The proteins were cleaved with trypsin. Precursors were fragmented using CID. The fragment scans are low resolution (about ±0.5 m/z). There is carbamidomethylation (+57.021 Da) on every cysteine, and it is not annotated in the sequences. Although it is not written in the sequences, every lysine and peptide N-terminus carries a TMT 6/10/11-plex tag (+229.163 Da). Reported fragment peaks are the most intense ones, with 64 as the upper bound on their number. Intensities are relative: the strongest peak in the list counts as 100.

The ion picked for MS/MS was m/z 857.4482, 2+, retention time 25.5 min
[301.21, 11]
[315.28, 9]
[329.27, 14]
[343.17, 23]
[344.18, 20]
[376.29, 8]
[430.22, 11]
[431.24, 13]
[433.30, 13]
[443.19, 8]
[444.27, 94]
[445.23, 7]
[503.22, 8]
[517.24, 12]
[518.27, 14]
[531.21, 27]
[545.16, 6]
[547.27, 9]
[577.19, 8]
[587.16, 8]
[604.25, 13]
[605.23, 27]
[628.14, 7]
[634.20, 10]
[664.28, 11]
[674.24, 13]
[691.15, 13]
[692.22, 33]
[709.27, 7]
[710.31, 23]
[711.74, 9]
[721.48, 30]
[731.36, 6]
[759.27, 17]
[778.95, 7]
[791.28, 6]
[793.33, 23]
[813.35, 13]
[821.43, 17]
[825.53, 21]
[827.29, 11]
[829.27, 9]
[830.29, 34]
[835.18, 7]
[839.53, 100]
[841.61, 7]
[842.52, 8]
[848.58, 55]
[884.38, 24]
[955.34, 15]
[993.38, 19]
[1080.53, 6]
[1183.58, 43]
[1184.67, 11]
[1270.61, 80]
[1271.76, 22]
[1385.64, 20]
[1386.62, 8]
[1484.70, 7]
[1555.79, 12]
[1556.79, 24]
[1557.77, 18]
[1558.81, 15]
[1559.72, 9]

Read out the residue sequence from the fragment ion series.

A neutral mass of 1712.882 Da follows from the precursor at m/z 857.4482 with charge 2+.

Here is the y series, read from the C-terminus and starting from water plus a proton (19.018):
y1 376.29: +357.27 = K(+229.16)
y2 433.30: +57.01 = G
y3 547.27: +113.97 = N
y4 634.20: +86.93 = S
y5 721.48: +87.28 = S
y6 884.38: +162.90 = Y
y7 955.34: +70.96 = A
y9 1183.58: +228.24 = maybe D + L/I, or E + V, or M + P, or N + N; order not shown
y10 1270.61: +87.03 = S
y11 1385.64: +115.03 = D
What remains between the final y ion and the whole peptide (MH+)? 328.25 = V with the terminal +229.16

b series, read from the N-terminus, beginning at a proton (1.007):
b1 329.27: +328.26 = V with the terminal +229.16
b2 444.27: +115.00 = D
b3 531.21: +86.94 = S
b4 628.14: +96.93 = P
b5 759.27: +131.13 = M
b6 830.29: +71.02 = A
b7 993.38: +163.09 = Y
b8 1080.53: +87.15 = S

The peptide assignment is VDSPMAYSSNGK, for which the calculated mass is 1712.881 Da.

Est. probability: 0.99
Fragment annotation: y1 = 376.29, y2 = 433.30, y3 = 547.27, y4 = 634.20, y5 = 721.48, y6 = 884.38, y6²⁺ = 443.19, y7 = 955.34, y9 = 1183.58, y10 = 1270.61, y11 = 1385.64, b1 = 329.27, b2 = 444.27, b3 = 531.21, b4 = 628.14, b5 = 759.27, b6 = 830.29, b7 = 993.38, b8 = 1080.53, a1 = 301.21, a3 = 503.22, a5 = 731.36, prec-H2O²⁺ = 848.58, b2+i = 445.23, y9+i = 1184.67, y10+i = 1271.76, y11+i = 1386.62